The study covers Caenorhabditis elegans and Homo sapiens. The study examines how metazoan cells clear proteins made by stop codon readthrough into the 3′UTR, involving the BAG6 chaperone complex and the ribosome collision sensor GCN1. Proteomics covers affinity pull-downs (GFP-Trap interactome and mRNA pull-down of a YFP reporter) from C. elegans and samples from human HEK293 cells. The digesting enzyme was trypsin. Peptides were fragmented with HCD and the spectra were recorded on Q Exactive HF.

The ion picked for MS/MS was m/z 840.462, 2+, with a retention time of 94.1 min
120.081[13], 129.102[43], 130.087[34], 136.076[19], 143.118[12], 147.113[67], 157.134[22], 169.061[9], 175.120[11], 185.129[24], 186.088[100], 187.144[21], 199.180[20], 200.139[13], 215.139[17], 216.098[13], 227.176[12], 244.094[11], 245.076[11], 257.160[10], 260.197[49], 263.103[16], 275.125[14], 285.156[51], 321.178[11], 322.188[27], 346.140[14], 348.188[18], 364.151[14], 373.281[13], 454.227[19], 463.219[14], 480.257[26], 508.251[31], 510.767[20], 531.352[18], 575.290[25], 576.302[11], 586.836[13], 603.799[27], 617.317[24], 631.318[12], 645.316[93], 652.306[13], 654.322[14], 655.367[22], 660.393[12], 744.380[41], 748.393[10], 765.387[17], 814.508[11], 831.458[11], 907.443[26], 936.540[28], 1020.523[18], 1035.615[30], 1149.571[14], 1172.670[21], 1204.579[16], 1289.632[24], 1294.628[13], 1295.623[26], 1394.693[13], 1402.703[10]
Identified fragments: 147.11 y1 | 260.20 y2 | 373.28 y3 | 531.35 y5 | 660.39 y6 | 936.54 y8 | 1035.62 y9 | 1172.67 y10 | 586.84 y10++ | 655.37 y11++ | 748.39 y13++ | 185.13 b2 | 508.25 b5 | 645.32 b6 | 744.38 b7 | 907.44 b8 | 454.23 b8++ | 1020.52 b9 | 510.77 b9++ | 1149.57 b10 | 575.29 b10++ | 603.80 b11++ | 654.32 b12++ | 129.10 y1-H2O | 130.09 y1-NH3 | 1289.63 b12-H2O | 1402.70 b13-H2O | 157.13 a2 | 480.26 a5 | 617.32 a6 | 831.46 precursor-H2O++ | 187.14 int TL-CO | 199.18 int LL-CO | 215.14 int TL | 227.18 int LL | 275.13 int HH | 463.22 int YLEG | 136.08 Imm-Y
Peptide: ALADHHVYLEGTLLK (prob. 99%)
Mods: none; Calculated mass: 1678.9043 Da; Backbone bonds with an ion: 12 of 14; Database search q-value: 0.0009; Protein: Fructose-bisphosphate aldolase 2 (aldo-2, P46563); Residues: 219-233; Taxon: Caenorhabditis elegans; Residues the ladder does not order: A1-L2, A3-D4